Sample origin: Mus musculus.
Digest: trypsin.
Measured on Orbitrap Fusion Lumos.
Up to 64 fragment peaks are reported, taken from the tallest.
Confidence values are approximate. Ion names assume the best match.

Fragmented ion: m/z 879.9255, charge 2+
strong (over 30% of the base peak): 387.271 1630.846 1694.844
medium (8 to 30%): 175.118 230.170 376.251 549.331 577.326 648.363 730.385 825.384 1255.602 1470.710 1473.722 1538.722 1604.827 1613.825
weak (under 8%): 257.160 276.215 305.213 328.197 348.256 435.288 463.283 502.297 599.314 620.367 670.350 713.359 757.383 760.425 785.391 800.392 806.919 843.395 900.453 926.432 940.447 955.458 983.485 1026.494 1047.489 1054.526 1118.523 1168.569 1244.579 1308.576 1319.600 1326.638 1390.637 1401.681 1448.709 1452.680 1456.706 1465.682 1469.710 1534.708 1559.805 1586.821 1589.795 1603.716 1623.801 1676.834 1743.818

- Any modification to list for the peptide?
  Yes, a TMTpro tag on the N-terminus, oxidation on M5 and oxidation on M6.

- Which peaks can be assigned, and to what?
  175.118	y1
387.271	y3
502.297	y4
730.385	y6
376.251	b1
463.283	b2
577.326	b3
648.363	b4
257.160	y2-NH3
599.314	y5-NH3
713.359	y6-NH3
800.392	y7-NH3
900.453	y8-CH4SO
1047.489	y9-CH4SO
1118.523	y10-CH4SO
1319.600	y12-CH4SO
1308.576	b10-CH4SO
348.256	a1
435.288	a2
549.331	a3
620.367	a4
305.213	whole tag

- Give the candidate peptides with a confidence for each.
  (tmtpro)-ASNAM(ox)M(ox)SNNDLVR
Assignment confidence: firm, 99%

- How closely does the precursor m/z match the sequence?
  The m/z calculates to 879.9253, so the error is +0.2 ppm.

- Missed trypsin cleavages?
  The peptide contains none.